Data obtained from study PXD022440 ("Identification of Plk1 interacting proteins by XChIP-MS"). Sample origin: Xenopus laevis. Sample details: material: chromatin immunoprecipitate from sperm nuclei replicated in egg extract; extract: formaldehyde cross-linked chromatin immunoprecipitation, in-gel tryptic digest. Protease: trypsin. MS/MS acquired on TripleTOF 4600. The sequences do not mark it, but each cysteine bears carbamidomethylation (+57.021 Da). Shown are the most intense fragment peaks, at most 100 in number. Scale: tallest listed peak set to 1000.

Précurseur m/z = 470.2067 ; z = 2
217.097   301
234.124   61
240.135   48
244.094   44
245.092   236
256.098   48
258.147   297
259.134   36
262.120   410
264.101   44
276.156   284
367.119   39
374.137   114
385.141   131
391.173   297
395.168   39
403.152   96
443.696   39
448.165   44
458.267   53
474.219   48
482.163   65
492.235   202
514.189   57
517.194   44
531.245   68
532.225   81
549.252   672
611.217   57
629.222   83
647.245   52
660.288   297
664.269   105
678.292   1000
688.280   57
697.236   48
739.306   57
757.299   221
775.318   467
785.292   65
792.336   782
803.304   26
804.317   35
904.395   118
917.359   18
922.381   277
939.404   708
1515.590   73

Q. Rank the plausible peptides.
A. {"FNEGTDEK": "99%"}

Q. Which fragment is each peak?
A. 276.156 y2 +EK, 492.235 y4 +TD, 549.252 y5 +G, 678.292 y6 +E, 792.336 y7 +N, 262.120 b2 +FN, 664.269 b6, 258.147 y2-H2O, 474.219 y4-H2O, 531.245 y5-H2O, 532.225 y5-NH3, 660.288 y6-H2O, 775.318 y7-NH3, 245.092 b2-NH3, 374.137 b3-NH3, 234.124 a2, 939.404 prec, 244.094 int. NE

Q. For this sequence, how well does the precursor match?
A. The mass error is +0.8 ppm, as the calculated m/z is 470.2063.